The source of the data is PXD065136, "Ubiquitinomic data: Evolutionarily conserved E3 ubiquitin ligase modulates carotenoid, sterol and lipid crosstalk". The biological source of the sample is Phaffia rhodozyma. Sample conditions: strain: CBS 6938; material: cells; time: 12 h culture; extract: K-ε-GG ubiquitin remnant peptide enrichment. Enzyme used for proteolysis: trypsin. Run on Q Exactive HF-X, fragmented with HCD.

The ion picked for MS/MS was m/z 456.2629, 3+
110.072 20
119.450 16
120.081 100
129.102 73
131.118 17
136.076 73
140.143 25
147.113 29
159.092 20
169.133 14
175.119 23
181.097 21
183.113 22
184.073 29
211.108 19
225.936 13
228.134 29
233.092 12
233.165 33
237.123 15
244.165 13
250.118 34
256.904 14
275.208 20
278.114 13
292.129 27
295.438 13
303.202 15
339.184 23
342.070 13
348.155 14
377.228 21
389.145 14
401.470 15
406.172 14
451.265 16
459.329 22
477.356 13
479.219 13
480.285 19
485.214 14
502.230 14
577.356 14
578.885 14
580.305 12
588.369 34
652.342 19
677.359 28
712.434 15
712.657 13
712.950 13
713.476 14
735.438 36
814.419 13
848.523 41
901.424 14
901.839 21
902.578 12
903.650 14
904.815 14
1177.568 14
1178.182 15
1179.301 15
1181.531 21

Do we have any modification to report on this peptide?
No, there is none to report.

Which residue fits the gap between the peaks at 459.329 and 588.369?
Difference 129.040, in line with glutamate (E) (residue mass 129.043).

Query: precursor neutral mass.
That works out to 1365.767 Da: (m/z − 1.00728) × 3.

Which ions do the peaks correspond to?
- immonium F, 120.081
- y1-H2O+, 129.102
- immonium Y, 136.076
- y1+, 147.113
- b2-NH3+, 211.108
- b2+, 228.134
- y2+, 275.208
- internal FEA, 348.155
- internal NYQ, 406.172
- y4+, 459.329
- y8-NH3++, 480.285
- b4-NH3+, 502.230
- y5+, 588.369
- y6+, 735.438
- y7+, 848.523

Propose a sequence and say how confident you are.
LNYQLFEALKK
Est. probability: 0.99